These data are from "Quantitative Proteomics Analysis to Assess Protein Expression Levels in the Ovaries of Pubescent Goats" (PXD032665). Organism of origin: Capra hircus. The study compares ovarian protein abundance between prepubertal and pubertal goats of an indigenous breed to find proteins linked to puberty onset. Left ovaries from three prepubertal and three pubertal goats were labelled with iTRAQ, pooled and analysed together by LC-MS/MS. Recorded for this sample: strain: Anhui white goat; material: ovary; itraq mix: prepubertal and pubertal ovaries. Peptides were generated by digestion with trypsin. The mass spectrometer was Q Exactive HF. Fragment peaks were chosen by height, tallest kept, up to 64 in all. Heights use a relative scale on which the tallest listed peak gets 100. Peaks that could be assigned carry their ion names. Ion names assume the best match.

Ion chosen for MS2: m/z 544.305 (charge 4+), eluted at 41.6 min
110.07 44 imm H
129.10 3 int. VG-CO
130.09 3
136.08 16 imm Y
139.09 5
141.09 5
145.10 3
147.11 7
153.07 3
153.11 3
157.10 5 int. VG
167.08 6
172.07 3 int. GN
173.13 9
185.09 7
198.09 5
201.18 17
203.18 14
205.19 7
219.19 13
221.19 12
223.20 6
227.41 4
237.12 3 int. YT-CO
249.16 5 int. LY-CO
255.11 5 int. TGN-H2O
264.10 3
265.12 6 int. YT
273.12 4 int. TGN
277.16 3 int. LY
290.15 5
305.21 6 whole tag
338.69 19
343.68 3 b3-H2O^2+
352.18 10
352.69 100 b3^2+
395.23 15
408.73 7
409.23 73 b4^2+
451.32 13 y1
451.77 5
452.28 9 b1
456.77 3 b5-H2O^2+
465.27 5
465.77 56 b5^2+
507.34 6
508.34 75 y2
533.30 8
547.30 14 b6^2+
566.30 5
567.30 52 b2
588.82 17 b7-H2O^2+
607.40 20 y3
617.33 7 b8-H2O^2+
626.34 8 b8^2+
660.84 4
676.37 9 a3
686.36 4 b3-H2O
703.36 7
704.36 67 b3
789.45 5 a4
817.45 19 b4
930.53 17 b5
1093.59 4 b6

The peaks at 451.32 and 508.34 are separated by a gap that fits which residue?
Spacing 57.02 -> glycine (G), residue mass 57.02.

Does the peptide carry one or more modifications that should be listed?
Yes. Reportable: an iTRAQ 8-plex tag on the N-terminus and an iTRAQ 8-plex tag on K14.

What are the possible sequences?
(+304.21)-FDHILYTGNTTVGK(+304.21)
Confidence: 99%

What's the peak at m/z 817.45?
The peak at m/z 817.45 is b4: the first 4 residues (FDHI), charge 1+.

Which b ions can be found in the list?
b1, b2, b3, b4, b5, b6 and b8.